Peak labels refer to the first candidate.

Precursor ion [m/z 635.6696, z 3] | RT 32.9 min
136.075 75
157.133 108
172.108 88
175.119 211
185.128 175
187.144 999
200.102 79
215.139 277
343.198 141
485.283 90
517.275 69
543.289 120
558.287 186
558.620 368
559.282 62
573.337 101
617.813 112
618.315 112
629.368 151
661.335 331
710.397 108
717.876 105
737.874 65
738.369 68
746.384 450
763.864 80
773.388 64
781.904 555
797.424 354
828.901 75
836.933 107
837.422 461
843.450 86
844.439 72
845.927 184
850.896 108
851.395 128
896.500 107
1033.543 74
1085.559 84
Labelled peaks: 172.108 -> internal QA-CO, 175.119 -> y1, 187.144 -> a2, 200.102 -> internal QA, 215.139 -> b2, 343.198 -> b3, 517.275 -> y9++, 573.337 -> y5, 617.813 -> y11++, 618.315 -> y11++ 13C, 661.335 -> y12++, 710.397 -> y6, 717.876 -> y13++, 737.874 -> y14-NH3++, 746.384 -> y14++, 773.388 -> y15-NH3++, 781.904 -> y15++, 797.424 -> y7, 836.933 -> y16-H2O++, 837.422 -> y16-NH3++, 845.927 -> y16++, 896.500 -> y8, 1033.543 -> y9
Rank 1: TLQAGLSSNHVSHGEVLR (99%)
Modified residues: none | Mass error: +0.3 ppm | Matched intensity: 72% | Bonds covered: 12 of 17 | From protein: Elongator complex protein 1 (ELP1, O95163) | Species: Homo sapiens | Stretches of unproven order: T1-L2, S8-N9, G14-L17

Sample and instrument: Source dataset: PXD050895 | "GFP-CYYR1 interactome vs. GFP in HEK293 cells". Derived from Homo sapiens. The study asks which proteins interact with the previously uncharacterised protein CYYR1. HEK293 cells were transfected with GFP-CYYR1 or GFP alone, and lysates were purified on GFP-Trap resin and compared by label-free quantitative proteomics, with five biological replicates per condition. Conditions of this sample: strain: HEK293; material: cell lysate; extract: GFP-Trap affinity pull-down. Digestion of the proteins employed trypsin. Mass spectrometer Q Exactive HF-X, fragmentation HCD.